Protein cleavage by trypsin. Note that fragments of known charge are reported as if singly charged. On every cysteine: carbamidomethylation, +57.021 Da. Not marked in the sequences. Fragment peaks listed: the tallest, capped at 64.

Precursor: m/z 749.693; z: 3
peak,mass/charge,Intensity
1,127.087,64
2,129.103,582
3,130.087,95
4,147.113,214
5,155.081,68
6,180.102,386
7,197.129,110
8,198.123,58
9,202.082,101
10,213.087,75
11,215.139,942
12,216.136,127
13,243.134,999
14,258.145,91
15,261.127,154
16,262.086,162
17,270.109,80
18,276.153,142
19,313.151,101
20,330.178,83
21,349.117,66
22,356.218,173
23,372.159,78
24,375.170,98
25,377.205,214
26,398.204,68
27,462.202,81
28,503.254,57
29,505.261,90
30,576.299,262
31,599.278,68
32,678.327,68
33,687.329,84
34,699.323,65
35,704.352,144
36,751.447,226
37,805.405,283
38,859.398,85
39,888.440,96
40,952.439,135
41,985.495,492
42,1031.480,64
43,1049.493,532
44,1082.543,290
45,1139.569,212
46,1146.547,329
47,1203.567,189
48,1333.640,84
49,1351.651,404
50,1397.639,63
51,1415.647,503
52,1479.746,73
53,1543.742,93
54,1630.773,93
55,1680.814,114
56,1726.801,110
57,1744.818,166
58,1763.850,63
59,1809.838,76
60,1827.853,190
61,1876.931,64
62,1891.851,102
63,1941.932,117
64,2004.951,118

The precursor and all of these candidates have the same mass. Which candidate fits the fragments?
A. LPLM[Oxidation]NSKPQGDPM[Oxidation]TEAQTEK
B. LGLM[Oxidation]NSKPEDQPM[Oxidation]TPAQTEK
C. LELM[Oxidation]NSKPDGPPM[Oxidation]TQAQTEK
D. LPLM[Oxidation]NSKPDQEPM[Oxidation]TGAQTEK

C.

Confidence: 0.99
What each peak is: 147.113 (y1), 276.153 (y2), 377.205 (y3), 505.261 (y4), 576.299 (y5), 704.352 (y6), 805.405 (y7), 952.439 (y8), 1049.493 (y9), 1146.547 (y10), 1203.567 (y11), 1415.647 (y13), 1630.773 (y15), 1744.818 (y16), 1891.851 (y17), 2004.951 (y18), 243.134 (b2), 356.218 (b3), 503.254 (b4), 129.103 (y1-H2O), 130.087 (y1-NH3), 258.145 (y2-H2O), 180.102 (y3-H2O++), 687.329 (y6-NH3), 888.440 (y8-CH4SO), 985.495 (y9-CH4SO), 1031.480 (y9-H2O), 1082.543 (y10-CH4SO), 1139.569 (y11-CH4SO), 1351.651 (y13-CH4SO), 1397.639 (y13-H2O), 699.323 (y13-H2O++), 1479.746 (y14-CH4SO), 1680.814 (y16-CH4SO), 1726.801 (y16-H2O), 1827.853 (y17-CH4SO), 215.139 (a2), 127.087 (internal GP-CO), 155.081 (internal GP), 198.123 (internal SK-H2O), 202.082 (internal NS), 213.087 (internal PD), 216.136 (internal SK), 261.127 (internal LM[Oxidation]), 262.086 (internal M[Oxidation]N), 270.109 (internal PDG), 330.178 (internal NSK), 349.117 (internal M[Oxidation]NS), 375.170 (internal LM[Oxidation]N), 398.204 (internal KPDG), 462.202 (internal LM[Oxidation]NS)